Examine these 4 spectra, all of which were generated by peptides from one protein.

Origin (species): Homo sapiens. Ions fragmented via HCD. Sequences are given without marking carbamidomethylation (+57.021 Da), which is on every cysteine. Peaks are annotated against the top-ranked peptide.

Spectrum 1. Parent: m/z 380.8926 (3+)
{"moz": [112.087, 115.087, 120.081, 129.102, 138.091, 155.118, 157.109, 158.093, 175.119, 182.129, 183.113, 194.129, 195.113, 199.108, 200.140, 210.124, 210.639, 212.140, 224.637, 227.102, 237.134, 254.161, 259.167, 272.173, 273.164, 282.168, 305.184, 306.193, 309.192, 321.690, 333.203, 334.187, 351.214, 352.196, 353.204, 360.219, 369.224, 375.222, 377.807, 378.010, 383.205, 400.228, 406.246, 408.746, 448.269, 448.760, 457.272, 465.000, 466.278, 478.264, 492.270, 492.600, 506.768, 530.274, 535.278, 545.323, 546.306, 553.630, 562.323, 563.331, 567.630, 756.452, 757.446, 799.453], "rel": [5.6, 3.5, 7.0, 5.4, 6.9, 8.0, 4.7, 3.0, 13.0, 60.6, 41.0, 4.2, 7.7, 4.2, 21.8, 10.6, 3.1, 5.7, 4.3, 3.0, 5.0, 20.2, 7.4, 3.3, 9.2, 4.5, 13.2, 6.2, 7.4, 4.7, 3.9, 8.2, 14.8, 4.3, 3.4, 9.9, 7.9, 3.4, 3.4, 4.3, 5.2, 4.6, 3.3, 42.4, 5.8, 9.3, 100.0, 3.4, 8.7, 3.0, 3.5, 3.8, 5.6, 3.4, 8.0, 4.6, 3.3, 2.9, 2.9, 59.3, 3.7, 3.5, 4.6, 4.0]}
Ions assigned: y1 +R 175.119 | y2 +P 272.173 | y3 +P 369.224 | y4 +P 466.278 | y5 +P 563.331 | y5 2+ 282.168 | y6 2+ +R 360.219 | y7 2+ +P 408.746 | y8 2+ +P 457.272 | y8 3+ 305.184 | y1-H2O 157.109 | y1-NH3 158.093 | y2-H2O 254.161 | y3-H2O 351.214 | y3-NH3 352.196 | y4-H2O 448.269 | y5-NH3 546.306 | y7-NH3 799.453 | y8-NH3 2+ 448.760 | b2-H2O 210.124 | a2 200.140 | PP internal 195.113 | PPRPP internal 545.323 | immonium R-NH3 112.087
Proposed sequence: QVPPRPPPPR
Conf.: very strong, 99%

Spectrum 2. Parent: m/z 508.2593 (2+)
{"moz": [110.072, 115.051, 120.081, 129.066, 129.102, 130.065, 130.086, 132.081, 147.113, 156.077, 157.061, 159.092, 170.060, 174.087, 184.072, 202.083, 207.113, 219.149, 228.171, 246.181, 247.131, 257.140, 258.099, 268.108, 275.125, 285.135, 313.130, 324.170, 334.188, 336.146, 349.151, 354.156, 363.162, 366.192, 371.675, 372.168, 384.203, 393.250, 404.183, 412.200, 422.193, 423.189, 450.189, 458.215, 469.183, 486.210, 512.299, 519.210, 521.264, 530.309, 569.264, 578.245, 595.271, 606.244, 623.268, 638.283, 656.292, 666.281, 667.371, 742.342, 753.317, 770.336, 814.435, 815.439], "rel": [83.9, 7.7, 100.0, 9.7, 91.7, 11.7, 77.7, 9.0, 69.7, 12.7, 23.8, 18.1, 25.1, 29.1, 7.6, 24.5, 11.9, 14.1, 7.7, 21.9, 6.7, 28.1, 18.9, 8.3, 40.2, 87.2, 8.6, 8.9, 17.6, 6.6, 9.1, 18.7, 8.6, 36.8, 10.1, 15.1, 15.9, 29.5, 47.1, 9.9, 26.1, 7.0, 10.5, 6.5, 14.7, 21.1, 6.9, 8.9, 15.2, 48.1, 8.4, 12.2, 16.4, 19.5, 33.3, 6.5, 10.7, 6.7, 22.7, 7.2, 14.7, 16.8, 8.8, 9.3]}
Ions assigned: y1 +K 147.113 | y2 +V 246.181 | y3 +F 393.250 | y4 +H 530.309 | y5 +H 667.371 | y5 2+ 334.188 | y6 +F 814.435 | b2 +NS 202.083 | b3 +F 349.151 | b4 +H 486.210 | b5 +H 623.268 | b6 +F 770.336 | y1-H2O 129.102 | y1-NH3 130.086 | y2-H2O 228.171 | y4-H2O 512.299 | b2-H2O 184.072 | b4-NH3 469.183 | b5-NH3 606.244 | b6-NH3 753.317 | a2 174.087 | a4 458.215 | a5 595.271 | a6 742.342 | HH-CO internal 247.131 | FH-CO internal 257.140 | HH internal 275.125 | FH internal 285.135 | SFH-H2O internal 354.156 | SFH internal 372.168 | HFV internal 384.203 | FHH internal 422.193 | HHFV internal 521.264 | FHHF internal 569.264 | immonium H 110.072 | immonium F 120.081
Proposed sequence: NSFHHFVK
Conf.: very strong, 99%

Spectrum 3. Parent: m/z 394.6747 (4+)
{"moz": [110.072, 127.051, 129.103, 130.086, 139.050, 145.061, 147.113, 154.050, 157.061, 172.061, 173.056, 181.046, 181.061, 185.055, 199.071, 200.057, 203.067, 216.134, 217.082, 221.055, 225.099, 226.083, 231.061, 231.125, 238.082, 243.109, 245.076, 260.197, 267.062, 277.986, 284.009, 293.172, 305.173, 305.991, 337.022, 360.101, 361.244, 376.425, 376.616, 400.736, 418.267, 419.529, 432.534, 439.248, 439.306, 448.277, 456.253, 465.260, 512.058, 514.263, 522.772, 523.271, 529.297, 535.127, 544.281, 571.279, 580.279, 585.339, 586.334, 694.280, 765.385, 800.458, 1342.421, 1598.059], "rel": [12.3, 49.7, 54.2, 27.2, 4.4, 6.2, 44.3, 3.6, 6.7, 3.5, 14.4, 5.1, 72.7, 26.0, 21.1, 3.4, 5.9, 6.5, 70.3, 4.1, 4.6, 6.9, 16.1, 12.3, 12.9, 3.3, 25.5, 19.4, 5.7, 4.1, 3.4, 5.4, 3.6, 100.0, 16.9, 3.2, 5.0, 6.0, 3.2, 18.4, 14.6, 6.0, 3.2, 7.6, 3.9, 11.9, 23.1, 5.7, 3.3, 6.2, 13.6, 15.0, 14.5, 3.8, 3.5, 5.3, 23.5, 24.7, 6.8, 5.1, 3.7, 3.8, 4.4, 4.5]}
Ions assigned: y1 +K 147.113 | y2 +L 260.197 | y3 +T 361.244 | y4 +S 448.277 | y5 +H 585.339 | y5 2+ 293.172 | y7 +SK 800.458 | y7 2+ 400.736 | y8 2+ +E 465.260 | y9 2+ +D 522.772 | y10 2+ +D 580.279 | b2 +DE 245.076 | y1-H2O 129.103 | y1-NH3 130.086 | y8-H2O 2+ 456.253 | y9-NH3 2+ 514.263 | y10-H2O 2+ 571.279 | a2 217.082 | immonium H 110.072 | y9 2+ isotope 523.271
Proposed sequence: DEGDDDESKHSTLK
Conf.: very strong, 99%

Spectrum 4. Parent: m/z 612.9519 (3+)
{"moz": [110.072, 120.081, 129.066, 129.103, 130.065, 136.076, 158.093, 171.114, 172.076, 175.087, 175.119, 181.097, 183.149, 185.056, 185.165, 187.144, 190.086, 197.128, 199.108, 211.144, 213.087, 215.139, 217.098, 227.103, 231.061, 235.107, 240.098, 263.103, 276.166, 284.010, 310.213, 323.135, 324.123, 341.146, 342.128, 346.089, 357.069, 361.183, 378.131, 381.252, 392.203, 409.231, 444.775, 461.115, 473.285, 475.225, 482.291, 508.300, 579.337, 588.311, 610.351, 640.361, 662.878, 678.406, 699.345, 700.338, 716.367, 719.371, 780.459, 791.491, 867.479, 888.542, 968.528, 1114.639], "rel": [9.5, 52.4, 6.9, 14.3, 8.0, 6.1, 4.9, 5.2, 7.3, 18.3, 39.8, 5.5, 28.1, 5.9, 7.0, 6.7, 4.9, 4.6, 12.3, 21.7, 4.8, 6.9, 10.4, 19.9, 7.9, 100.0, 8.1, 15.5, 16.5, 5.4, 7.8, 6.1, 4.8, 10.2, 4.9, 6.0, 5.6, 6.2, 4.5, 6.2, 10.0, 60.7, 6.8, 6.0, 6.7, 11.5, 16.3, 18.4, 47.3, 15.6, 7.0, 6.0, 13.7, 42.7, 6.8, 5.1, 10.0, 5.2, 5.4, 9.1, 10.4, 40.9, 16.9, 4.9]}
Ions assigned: y1 +R 175.119 | y3 +PH 409.231 | y4 +V 508.300 | y5 +A 579.337 | y6 +V 678.406 | y7 +L 791.491 | y8 +P 888.542 | y8 2+ 444.775 | y10 +PE 1114.639 | b2 +DF 263.103 | b3 +D 378.131 | y1-NH3 158.093 | y3-NH3 392.203 | a2 235.107 | VA internal 171.114 | PL-CO internal 183.149 | VP internal 197.128 | PE-CO internal 199.108 | PL internal 211.144 | DP internal 213.087 | PE internal 227.103 | DD internal 231.061 | PLV internal 310.213 | DPE internal 342.128 | DDD internal 346.089 | PLVA internal 381.252 | DDDD internal 461.115 | immonium H 110.072 | immonium F 120.081
Proposed sequence: DFDDDDPEPLVAVPHR
Conf.: very strong, 99%

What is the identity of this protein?
Mitogen-activated protein kinase kinase kinase kinase 3 (MAP4K3, Q8IVH8).

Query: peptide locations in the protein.
NSFHHFVK (244-251), DFDDDDPEPLVAVPHR (299-314), DEGDDDESKHSTLK (415-428), QVPPRPPPPR (473-482).

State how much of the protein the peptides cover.
covered=48; length=894 residues; coverage=5%